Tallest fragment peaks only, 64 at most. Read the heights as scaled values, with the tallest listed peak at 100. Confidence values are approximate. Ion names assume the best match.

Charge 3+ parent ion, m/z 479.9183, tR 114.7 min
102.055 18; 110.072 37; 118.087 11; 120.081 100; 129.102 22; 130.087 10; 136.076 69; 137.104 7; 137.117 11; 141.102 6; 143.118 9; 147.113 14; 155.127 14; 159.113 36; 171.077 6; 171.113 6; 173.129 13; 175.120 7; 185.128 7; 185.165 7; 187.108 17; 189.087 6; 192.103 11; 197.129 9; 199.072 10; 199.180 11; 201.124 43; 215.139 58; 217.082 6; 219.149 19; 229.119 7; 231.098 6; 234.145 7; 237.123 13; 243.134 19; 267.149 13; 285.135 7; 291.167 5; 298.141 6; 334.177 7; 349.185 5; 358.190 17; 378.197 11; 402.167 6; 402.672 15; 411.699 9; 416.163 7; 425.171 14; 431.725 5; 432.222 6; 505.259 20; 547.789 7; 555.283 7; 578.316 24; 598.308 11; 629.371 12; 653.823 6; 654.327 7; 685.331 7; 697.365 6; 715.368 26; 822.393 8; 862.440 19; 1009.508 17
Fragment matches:
147.11  y1+ +K
234.15  y2+ +S
291.17  y3+ +G
378.20  y4+ +S
578.32  y6+ +SL
715.37  y7+ +H
358.19  y7++
862.44  y8+ +F
431.73  y8++
1009.51  y9+ +F
505.26  y9++
598.31  y11++ +SV
243.13  b2+ +LE
129.10  y1-H2O+
130.09  y1-NH3+
697.37  y7-H2O+
349.19  y7-H2O++
653.82  y12-H2O++
215.14  a2+
159.11  internal SV-CO
173.13  internal SL-CO
187.11  internal SV
189.09  internal ES-CO
199.07  internal ES-H2O
201.12  internal SL
217.08  internal ES
285.14  internal FH
334.18  internal SVF
102.06  immonium E
110.07  immonium H
120.08  immonium F
432.22  y8++ 13C
654.33  y12-H2O++ 13C
Potential peptides:
  LESVFFHSLSGSK (confidence 0.99)
PTMs: none; Calculated monoisotopic mass: 1436.7300 Da; Precursor error: +2.1 ppm; Cleavages seen: 9 of 12; Measured neutral mass: 1436.733 Da; Residues the ladder does not order: L1-E2, S3-V4, S8-L9

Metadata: Sampled organism(s): Homo sapiens. Recorded for this sample: material: formalin-fixed paraffin-embedded tumor tissue; clinical group: diffuse large B-cell lymphoma; mixed: patient tumor and super-SILAC cell line standard; extract: tryptic peptides, strong anion exchange fractionation. Proteins were cut into peptides with trypsin. Note that fragmentation was by HCD.